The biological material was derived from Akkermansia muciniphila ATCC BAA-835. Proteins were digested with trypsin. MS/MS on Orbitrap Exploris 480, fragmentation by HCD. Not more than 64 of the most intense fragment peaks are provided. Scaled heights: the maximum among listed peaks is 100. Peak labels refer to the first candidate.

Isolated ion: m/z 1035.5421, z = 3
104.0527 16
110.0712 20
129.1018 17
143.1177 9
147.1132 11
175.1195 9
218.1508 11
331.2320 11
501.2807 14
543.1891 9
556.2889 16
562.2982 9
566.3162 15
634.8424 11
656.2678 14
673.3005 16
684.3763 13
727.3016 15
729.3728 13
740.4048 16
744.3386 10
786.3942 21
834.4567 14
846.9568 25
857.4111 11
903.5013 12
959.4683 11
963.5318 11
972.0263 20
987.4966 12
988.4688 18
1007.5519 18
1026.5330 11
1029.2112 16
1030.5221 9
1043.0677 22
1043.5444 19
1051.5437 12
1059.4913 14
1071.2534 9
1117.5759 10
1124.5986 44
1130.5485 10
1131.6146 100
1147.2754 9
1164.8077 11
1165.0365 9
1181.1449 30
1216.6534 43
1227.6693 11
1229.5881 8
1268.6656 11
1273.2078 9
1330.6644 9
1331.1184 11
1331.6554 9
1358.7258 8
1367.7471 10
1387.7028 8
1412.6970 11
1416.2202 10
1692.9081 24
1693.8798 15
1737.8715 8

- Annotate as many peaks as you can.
  104.0527 Imm-M | 110.0712 Imm-H | 129.1018 y1-H2O | 147.1132 y1 | 218.1508 y2 | 331.2320 y3 | 543.1891 b6-NH3 | 562.2982 internal PLDVH | 566.3162 y11++ | 634.8424 y12++ | 656.2678 b7-NH3 | 673.3005 b7 | 684.3763 y13++ | 727.3016 b8-NH3 | 744.3386 b8 | 846.9568 y16++ | 857.4111 b9 | 903.5013 y17++ | 963.5318 y9 | 972.0263 y18++ | 987.4966 b19++ | 1007.5519 y19++ | 1043.0677 y20++ | 1124.5986 y21++ | 1131.6146 y11 | 1181.1449 y22++ | 1216.6534 y23++ | 1229.5881 b24-H2O++ | 1268.6656 y12 | 1273.2078 y24++ | 1358.7258 y26++ | 1367.7471 y13 | 1387.7028 b27++ | 1412.6970 b14 | 1692.9081 y16 | 1737.8715 b17

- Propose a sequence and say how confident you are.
  1) AAMDGNLAIYAAHLPLDVHPAYGNNALLAK	0.99